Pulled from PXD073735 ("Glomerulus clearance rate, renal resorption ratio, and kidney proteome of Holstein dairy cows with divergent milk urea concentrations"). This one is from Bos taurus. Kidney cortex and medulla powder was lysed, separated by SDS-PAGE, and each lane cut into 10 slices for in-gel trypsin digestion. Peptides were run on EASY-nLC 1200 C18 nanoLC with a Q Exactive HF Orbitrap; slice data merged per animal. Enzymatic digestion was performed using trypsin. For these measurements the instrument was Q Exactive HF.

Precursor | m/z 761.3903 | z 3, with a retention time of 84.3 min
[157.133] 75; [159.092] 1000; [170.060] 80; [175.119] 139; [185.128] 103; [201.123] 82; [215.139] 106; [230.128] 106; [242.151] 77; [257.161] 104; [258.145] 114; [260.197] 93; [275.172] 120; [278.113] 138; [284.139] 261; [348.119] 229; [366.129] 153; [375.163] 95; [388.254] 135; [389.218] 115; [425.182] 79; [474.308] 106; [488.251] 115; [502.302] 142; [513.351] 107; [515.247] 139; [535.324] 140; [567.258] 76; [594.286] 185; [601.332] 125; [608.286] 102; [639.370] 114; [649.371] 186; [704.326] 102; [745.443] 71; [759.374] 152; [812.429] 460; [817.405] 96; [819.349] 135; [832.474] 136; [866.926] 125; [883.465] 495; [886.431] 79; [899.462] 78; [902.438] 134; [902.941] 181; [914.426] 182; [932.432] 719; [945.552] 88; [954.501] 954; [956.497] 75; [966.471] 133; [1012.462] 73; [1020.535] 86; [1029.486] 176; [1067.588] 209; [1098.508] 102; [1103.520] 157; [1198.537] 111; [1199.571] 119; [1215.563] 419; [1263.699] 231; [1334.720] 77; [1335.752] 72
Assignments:
- y2, 275.172
- y3, 388.254
- y4, 535.324
- y5, 649.371
- y6, 812.429
- y7, 883.465
- y8, 954.501
- y9, 1067.588
- b4, 488.251
- b5, 601.332
- b7, 817.405
- b8, 932.432
- b9, 1029.486
- b10, 1215.563
- y2-H2O, 257.161
- y2-NH3, 258.145
- b8-H2O, 914.426
- b9-NH3, 1012.462
- b10-NH3, 1198.537
- internal LA-CO, 157.133
- internal LA, 185.128
- internal IT, 215.139
- internal LQ, 242.151
- internal YN, 278.113
- internal PW, 284.139
- internal PYN, 375.163
- internal FLQ, 389.218
- internal YNF, 425.182
- internal PYNITD, 704.326
- W immonium, 159.092
Shortlist:
* LPYNITDDPWLAAYNFLQK [99%]
Modified residues: none
Theoretical neutral mass: 2281.1419 Da
Error: +3.1 ppm
Protein match: Phospholipase A-2-activating protein (PLAA, A7Z055)
Location: 418-436
Neutral mass: 2281.149 Da
Order not shown by the fragments: L1-N4, T6-D7, Q18-K19